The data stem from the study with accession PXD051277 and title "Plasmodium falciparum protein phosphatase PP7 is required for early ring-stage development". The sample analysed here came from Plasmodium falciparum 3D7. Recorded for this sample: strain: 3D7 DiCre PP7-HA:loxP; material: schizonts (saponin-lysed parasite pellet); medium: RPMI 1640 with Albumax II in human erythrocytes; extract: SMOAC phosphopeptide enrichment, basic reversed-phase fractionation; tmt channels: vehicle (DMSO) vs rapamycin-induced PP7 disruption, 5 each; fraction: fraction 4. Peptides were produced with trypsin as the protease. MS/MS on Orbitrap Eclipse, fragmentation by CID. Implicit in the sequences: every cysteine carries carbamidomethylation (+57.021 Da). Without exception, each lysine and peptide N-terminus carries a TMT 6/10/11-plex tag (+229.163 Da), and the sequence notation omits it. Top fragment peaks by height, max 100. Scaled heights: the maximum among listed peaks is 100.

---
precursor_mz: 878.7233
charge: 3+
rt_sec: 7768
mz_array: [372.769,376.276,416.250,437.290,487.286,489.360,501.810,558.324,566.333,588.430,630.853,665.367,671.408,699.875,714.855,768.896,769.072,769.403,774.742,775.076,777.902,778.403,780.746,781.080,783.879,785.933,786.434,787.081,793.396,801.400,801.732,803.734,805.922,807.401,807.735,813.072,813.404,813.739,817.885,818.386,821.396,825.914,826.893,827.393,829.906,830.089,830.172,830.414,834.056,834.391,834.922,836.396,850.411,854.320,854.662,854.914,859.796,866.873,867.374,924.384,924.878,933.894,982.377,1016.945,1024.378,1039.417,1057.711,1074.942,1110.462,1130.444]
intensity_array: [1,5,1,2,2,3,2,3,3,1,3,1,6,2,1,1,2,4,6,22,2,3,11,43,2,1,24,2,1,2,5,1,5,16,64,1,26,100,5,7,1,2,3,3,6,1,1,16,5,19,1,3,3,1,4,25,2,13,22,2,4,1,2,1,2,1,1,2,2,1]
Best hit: WAAIDS[Phospho]SS[Phospho]S[Phospho]EEEERVIK
Probability: 30%
Next best: WAAIDS[Phospho]S[Phospho]SS[Phospho]EEEERVIK (confidence 30%); WAAIDSS[Phospho]S[Phospho]S[Phospho]EEEERVIK (confidence 25%); WAAIDS[Phospho]S[Phospho]S[Phospho]SEEEERVIK (confidence 5%)
Localization is not certain.
From protein: Eukaryotic translation initiation factor 3 subunit C (PF3D7_1206200, Q8I5Y3) | Location: 40-56 | Organism: Plasmodium falciparum
Assignments for the leading candidate: y1+ at 376.276; y2+ at 489.360; y3+ at 588.430; y4++ at 372.769; y5++ at 437.290; y6++ at 501.810; y7++ at 566.333; y8++ at 630.853; y13++ at 982.377; b1+ at 416.250; b2+ at 487.286; b3+ at 558.324; b4+ at 671.408; b5+ at 786.434; y9-H3PO4++ at 665.367